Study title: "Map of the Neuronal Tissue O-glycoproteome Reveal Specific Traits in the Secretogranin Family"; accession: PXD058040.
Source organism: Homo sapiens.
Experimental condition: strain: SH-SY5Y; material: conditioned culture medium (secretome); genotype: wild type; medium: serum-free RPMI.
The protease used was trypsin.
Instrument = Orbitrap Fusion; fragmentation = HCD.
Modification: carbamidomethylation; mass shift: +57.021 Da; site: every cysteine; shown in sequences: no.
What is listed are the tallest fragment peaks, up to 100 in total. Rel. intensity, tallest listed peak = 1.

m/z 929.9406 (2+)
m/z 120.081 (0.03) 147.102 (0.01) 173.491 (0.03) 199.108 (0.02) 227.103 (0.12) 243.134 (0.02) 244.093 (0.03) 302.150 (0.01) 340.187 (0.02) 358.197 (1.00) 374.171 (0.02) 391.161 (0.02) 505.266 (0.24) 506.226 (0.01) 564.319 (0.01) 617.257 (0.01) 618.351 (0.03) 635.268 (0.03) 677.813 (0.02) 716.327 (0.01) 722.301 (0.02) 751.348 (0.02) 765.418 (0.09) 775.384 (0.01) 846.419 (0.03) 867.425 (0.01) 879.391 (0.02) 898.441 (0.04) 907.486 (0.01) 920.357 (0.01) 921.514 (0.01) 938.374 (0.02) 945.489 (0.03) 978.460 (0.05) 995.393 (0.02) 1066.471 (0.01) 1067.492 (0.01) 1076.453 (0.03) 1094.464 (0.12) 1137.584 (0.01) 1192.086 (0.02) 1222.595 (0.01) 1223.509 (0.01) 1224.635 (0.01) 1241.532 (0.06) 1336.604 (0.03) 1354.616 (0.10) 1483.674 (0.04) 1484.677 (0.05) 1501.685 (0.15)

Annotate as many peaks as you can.
358.197 is y3 +PEL | 505.266 is y4 +F | 618.351 is y5 +L | 765.418 is y6 +F | 921.514 is y8 +GV | 1137.584 is y10 +SE | 506.226 is b5 | 635.268 is b6 +E | 722.301 is b7 +S | 938.374 is b9 +SE | 995.393 is b10 +G | 1094.464 is b11 +V | 1241.532 is b12 +F | 1354.616 is b13 +L | 1501.685 is b14 +F | 243.134 is y2-H2O | 340.187 is y3-H2O | 617.257 is b6-H2O | 920.357 is b9-H2O | 1076.453 is b11-H2O | 1336.604 is b13-H2O | 1483.674 is b14-H2O | 1066.471 is a11 | 199.108 is PE-CO internal | 227.103 is PE internal | 374.171 is FPE internal | 120.081 is imm. F | 1484.677 is b14-H2O isotope

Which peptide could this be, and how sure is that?
1. AASEFESSEGVFLFPEL (firm, 99%)

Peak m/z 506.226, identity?
The peak at m/z 506.226 is b5: the first 5 residues (AASEF), charge 1+.

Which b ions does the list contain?
b5, b6, b7, b9, b10, b11, b12, b13 and b14.